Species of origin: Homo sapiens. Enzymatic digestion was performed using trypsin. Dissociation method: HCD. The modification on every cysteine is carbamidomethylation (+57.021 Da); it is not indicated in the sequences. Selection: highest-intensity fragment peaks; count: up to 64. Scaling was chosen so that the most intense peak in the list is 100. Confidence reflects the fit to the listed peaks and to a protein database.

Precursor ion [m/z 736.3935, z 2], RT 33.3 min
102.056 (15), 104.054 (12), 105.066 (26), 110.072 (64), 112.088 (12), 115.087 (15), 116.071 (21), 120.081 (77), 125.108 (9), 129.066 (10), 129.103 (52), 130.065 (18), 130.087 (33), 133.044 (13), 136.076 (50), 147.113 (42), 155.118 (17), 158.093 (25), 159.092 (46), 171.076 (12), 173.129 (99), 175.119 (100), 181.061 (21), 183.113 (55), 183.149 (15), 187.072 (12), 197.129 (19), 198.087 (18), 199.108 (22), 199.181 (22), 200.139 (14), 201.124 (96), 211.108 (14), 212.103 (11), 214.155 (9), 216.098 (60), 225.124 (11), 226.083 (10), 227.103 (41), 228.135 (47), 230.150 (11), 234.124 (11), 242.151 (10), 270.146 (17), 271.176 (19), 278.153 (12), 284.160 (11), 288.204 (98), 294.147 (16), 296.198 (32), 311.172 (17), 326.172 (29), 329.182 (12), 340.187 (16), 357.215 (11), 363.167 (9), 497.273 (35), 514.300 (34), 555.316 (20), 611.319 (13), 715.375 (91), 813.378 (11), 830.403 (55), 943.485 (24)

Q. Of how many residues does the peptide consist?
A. Its length is 13 residues.

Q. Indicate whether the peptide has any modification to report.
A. Yes. The peptide carries the following: deamidation on N7.

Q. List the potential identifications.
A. LSLSQLN[+0.9840]SNPELR
Conf.: very strong
Close rivals: none

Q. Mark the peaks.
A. [(175.119, "y1"), (288.204, "y2"), (514.300, "y4"), (715.375, "y6"), (830.403, "y7"), (943.485, "y8"), (201.124, "b2"), (158.093, "y1-17"), (271.176, "y2-17"), (497.273, "y4-17"), (611.319, "y5-17"), (813.378, "y7-17"), (183.113, "b2-18"), (296.198, "b3-18"), (173.129, "a2"), (198.087, "internal-SQ-18"), (199.108, "internal-PE-28"), (212.103, "internal-NP"), (214.155, "internal-QL-28"), (216.098, "internal-SQ"), (227.103, "internal-PE"), (242.151, "internal-QL"), (311.172, "internal-LSQ-18"), (329.182, "internal-LSQ"), (340.187, "internal-PEL"), (102.056, "immonium E"), (112.088, "immonium R-17")]

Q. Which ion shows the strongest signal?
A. At m/z 175.119 the ion is y1, which denotes the last residue (R), charge 1+.

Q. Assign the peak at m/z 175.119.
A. m/z 175.119 is identified as y1, representing the last residue (R), charge 1+.

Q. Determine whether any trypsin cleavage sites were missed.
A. There are none.

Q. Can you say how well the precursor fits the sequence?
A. Error in ppm: +3.1 (calculated m/z 736.3912).